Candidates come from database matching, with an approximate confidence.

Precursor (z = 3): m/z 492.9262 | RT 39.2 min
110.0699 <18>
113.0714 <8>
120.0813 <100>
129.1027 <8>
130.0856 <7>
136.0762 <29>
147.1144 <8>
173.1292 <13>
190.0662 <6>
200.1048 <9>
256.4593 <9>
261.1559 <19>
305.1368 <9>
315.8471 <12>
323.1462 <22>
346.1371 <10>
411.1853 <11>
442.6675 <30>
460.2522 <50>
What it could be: {"GQHYIAFTVAQNK": 0.90}
Mods: none; Monoisotopic mass: 1475.7521 Da; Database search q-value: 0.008; Precursor neutral mass: 1475.757 Da; Stretches of unproven order: G1-H3, Y4-V9, A10-Q11
Identified fragments:
110.0699 <18> [Imm-H]
113.0714 <8> [?]
120.0813 <100> [Imm-F]
129.1027 <8> [y(1)-H2O]
130.0856 <7> [y(1)-NH3]
136.0762 <29> [Imm-Y]
147.1144 <8> [y(1)]
173.1292 <13> [?]
190.0662 <6> [?]
200.1048 <9> [int AQ]
256.4593 <9> [?]
261.1559 <19> [y(2)]
305.1368 <9> [b(3)-H2O]
315.8471 <12> [?]
323.1462 <22> [b(3)]
346.1371 <10> [?]
411.1853 <11> [?]
442.6675 <30> [?]
460.2522 <50> [y(4)]

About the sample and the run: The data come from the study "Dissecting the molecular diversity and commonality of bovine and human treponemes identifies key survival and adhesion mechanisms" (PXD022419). Experimental condition: material: cell pellet. Enzyme used for proteolysis: trypsin. Measurements were performed with Q Exactive as the instrument.